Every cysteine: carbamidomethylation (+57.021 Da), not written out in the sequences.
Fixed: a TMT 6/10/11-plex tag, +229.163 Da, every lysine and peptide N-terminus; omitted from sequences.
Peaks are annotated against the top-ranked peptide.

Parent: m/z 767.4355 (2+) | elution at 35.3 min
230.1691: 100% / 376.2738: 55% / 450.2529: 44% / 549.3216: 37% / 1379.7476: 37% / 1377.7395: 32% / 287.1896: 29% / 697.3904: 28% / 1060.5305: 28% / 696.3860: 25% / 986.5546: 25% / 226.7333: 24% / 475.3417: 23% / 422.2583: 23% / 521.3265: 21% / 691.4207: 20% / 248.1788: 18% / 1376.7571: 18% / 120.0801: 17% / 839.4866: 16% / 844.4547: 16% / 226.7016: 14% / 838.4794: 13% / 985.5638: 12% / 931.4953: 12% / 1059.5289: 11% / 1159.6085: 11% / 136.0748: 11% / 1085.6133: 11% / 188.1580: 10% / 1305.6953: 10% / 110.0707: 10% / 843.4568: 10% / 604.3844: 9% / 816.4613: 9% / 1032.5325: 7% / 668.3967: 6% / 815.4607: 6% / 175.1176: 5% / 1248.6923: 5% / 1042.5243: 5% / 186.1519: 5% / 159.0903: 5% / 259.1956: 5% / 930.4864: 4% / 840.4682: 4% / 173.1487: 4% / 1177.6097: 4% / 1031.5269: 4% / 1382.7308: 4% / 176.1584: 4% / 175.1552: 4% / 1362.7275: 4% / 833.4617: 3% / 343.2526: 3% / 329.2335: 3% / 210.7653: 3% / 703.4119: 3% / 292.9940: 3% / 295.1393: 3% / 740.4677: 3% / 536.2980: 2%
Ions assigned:
376.27 y1
475.34 y2
604.38 y3
691.42 y4
838.48 y5
287.19 b1
450.25 b2
549.32 b3
696.39 b4
843.46 b5
930.49 b6
1059.53 b7
259.20 a1
422.26 a2
521.33 a3
668.40 a4
815.46 a5
1031.53 a7
295.14 int FF
120.08 Imm-F
136.07 Imm-Y
230.17 intact tag
Best candidate: GYVFFSEVK (prob. 0.99)
PTMs: only the fixed ones | Chemical formula: C69[13C]8H114N12[15N]2O18 | Mass error: -5.2 ppm | Matched intensity: 53% | Neutral mass: 1532.856 Da | Order not fixed by the main ion series: none

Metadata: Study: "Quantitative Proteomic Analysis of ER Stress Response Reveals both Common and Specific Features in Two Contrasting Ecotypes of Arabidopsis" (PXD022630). Species: Arabidopsis thaliana. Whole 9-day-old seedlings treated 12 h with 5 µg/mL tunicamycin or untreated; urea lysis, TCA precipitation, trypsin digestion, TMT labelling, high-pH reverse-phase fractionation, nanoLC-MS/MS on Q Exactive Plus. Recorded for this sample: material: whole seedlings. Protein cleavage by trypsin. The technique used to fragment the peptides was HCD.